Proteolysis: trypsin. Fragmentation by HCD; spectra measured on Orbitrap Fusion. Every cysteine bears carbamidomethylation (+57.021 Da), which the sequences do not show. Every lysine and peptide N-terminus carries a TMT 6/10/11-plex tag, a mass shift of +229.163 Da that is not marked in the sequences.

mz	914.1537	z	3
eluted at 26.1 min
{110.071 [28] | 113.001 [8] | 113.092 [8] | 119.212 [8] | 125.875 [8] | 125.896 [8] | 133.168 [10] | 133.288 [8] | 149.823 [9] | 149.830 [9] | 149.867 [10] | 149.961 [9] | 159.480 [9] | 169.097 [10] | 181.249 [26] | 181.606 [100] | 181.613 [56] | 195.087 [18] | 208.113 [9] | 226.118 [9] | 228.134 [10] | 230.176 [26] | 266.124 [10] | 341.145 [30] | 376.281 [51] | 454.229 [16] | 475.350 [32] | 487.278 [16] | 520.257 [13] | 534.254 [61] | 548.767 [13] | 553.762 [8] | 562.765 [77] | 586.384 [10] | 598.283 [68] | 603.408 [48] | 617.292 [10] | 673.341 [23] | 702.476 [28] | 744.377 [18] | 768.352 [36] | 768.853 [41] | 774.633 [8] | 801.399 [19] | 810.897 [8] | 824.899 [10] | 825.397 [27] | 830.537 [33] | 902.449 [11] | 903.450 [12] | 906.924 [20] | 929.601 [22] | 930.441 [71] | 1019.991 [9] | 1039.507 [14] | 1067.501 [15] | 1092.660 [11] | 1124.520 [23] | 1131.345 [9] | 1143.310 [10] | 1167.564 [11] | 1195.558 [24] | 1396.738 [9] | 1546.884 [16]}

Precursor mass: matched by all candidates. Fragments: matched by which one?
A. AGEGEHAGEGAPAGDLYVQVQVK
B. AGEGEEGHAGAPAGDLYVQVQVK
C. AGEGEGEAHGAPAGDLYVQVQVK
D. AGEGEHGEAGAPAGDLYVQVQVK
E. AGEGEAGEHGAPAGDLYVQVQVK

Choose E, AGEGEAGEHGAPAGDLYVQVQVK. Matched b and y ion counts: 18 for A, 18 for B, 19 for C, 18 for D and 21 for E.

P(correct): 0.99
Assigned peaks: b10^2 562.765, b8 930.441, b11^2 598.283, b9^2 534.254, y1 376.281, y3 603.408, b15^2 M+1 768.853, b15^2 768.352, y5 830.537, y2 475.350, internal-PAGD 341.145, y4 702.476, imm(H) 110.071, b11 1195.558, b10 1124.520, b5 673.341, y6 929.601, b7 801.399, internal-HG 195.087, b6 744.377, b3 487.278, internal-PAGDL 454.229, b9 1067.501, a9 1039.507, a8 902.449, y7 1092.660, a11 1167.564, y3-17 586.384, internal-PAGDLY 617.292, internal-VQ 228.134, internal-HGA 266.124, internal-AP 169.097, b16^2 824.899, internal-GAP 226.118, b19^2 1019.991, b10-18^2 553.762